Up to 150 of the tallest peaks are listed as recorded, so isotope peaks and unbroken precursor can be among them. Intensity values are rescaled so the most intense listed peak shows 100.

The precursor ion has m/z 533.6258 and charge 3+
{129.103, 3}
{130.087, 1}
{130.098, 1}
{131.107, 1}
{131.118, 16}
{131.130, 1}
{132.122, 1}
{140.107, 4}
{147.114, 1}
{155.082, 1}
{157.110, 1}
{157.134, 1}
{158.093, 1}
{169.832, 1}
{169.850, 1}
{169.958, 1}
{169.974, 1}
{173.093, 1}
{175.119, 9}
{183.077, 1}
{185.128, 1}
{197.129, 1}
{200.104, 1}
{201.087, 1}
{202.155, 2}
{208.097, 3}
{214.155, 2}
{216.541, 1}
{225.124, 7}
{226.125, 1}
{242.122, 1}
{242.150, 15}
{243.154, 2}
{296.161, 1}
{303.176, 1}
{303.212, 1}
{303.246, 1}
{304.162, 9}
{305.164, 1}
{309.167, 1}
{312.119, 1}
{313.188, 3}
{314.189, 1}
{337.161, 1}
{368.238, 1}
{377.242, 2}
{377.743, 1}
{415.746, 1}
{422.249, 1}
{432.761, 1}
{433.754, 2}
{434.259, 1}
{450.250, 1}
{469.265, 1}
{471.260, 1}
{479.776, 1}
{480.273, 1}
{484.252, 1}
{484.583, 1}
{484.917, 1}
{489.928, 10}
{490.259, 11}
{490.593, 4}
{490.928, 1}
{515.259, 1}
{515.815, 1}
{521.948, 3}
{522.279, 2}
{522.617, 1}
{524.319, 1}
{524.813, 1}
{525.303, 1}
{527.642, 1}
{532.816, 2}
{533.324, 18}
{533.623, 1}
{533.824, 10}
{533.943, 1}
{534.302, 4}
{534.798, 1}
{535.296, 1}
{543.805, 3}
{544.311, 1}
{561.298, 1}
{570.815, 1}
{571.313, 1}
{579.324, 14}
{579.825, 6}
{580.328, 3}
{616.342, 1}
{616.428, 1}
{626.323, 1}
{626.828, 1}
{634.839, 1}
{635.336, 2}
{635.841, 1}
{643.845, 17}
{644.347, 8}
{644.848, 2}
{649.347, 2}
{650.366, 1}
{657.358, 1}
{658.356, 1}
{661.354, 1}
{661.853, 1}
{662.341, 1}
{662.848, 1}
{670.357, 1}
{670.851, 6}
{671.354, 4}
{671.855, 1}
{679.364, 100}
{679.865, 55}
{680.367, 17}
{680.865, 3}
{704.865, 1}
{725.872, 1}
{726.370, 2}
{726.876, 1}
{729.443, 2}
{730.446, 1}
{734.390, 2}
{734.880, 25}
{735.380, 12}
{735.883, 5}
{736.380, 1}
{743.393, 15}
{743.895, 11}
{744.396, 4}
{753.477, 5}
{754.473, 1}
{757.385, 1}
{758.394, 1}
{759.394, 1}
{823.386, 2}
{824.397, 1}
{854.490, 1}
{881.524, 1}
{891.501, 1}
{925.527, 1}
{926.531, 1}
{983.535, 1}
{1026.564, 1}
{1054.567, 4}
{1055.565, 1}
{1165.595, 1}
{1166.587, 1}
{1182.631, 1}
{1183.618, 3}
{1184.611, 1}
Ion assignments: 175.12 y1 | 304.16 y2 | 561.30 y4 | 415.75 y6^2 | 479.78 y7^2 | 543.81 y8^2 | 579.32 y9^2 | 643.85 y10^2 | 679.36 y11^2 | 743.39 y12^2 | 242.15 b2 | 313.19 b3 | 157.11 y1-H2O | 158.09 y1-NH3 | 471.26 y7-NH3^2 | 535.30 y8-NH3^2 | 570.82 y9-NH3^2 | 634.84 y10-H2O^2 | 635.34 y10-NH3^2 | 670.36 y11-H2O^2 | 670.85 y11-NH3^2 | 734.39 y12-H2O^2 | 734.88 y12-NH3^2 | 225.12 b2-NH3 | 296.16 b3-NH3 | 214.16 a2 | 533.62 parent^3 | 173.09 AE-CO internal | 183.08 AE-H2O internal | 200.10 QA internal | 201.09 AE internal | 226.13 b2-NH3 13C | 243.15 b2 13C | 305.16 y2 13C | 314.19 b3 13C | 480.27 y7^2 13C | 544.31 y8^2 13C | 571.31 y9-NH3^2 13C | 579.83 y9^2 13C | 580.33 y9^2 13C2 | 635.84 y10-NH3^2 13C | 644.35 y10^2 13C | 644.85 y10^2 13C2 | 671.35 y11-NH3^2 13C | 671.86 y11-NH3^2 13C2 | 679.87 y11^2 13C | 680.37 y11^2 13C2 | 680.87 y11^2 13C3 | 735.38 y12-NH3^2 13C | 735.88 y12-NH3^2 13C2 | 736.38 y12-NH3^2 13C3 | 743.90 y12^2 13C | 744.40 y12^2 13C2
Sequence: LQAEAQQLRKEER
Estimated confidence: 0.99
Mods: none | Explained intensity: 69% | Precursor neutral mass: 1597.856 Da | Order not shown by the fragments: L8-R9, K10-E11

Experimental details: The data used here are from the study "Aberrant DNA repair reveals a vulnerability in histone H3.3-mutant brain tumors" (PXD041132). Taxon: Homo sapiens. The sample: strain: U2OS; material: cells (histone gel bands from total extract). Protein cleavage by trypsin. Instrument used: Q Exactive HF. Fragmentation used: HCD.